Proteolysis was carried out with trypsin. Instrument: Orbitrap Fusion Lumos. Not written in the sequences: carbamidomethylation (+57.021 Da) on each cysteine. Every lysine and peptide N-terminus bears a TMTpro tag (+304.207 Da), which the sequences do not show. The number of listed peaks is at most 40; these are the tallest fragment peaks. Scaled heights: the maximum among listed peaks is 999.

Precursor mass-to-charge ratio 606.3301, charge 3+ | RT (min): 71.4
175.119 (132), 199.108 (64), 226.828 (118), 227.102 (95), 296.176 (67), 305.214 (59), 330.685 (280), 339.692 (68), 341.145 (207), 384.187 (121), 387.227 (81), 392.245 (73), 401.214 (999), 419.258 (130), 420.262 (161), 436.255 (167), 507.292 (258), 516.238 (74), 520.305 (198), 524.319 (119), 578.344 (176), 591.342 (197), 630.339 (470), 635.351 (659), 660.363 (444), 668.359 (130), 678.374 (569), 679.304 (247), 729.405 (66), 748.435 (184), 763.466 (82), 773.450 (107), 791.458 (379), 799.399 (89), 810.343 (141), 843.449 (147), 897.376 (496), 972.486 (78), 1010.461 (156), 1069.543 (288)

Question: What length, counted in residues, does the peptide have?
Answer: Number of residues: 13.

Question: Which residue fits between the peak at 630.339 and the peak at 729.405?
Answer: gap=99.066; residue=valine (V); residue mass=99.068

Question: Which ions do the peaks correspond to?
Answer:
635.351,b3
630.339,y5
1069.543,y9
507.292,b2
341.145,PEN internal
748.435,b4
436.255,b1
843.449,y7
175.119,y1
972.486,y8
729.405,y6
305.214,tag ion

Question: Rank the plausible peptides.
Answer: MAQIPENVPMNLR, 99%

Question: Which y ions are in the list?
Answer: y1, y5, y6, y7, y8 and y9.

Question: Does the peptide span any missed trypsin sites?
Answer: No, none.

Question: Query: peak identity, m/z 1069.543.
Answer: The peak at m/z 1069.543 is the ion y9, which here means the last 9 residues (PENVPMNLR), charge 1+.